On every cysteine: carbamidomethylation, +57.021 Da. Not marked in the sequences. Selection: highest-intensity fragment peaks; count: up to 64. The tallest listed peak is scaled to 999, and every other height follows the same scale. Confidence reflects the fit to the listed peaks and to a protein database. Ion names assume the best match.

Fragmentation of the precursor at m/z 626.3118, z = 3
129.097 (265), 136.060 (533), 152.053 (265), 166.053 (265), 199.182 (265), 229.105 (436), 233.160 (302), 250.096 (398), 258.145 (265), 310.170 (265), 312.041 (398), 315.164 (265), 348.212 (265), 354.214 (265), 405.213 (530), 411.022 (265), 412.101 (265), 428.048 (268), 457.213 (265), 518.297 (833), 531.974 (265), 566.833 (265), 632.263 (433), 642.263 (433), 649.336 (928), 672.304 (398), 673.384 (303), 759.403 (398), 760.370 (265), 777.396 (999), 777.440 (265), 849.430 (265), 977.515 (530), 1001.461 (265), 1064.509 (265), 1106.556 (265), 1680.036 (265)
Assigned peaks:
* 405.21 = y3 +TER
* 518.30 = y4 +L
* 649.34 = y5 +M
* 777.40 = y6 +Q
* 977.52 = y8 +TV
* 1106.56 = y9 +E
* 672.30 = b6
* 1001.46 = b9 +VET
* 760.37 = y6-NH3
Sequence: EGGEWLVETVQMLTER
Probability correct: 99%
Modifications: none
Molecular formula: C81H129N21O28S
Monoisotopic mass: 1875.9037 Da
Precursor error: +5.3 ppm
Residues the ladder does not order: E1-L6, T14-R16

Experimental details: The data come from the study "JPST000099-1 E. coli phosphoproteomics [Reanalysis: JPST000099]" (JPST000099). The material is from Escherichia coli. Sample conditions: extract: phosphopeptide enrichment. The enzyme used for digestion was trypsin. MS used: TripleTOF 5600.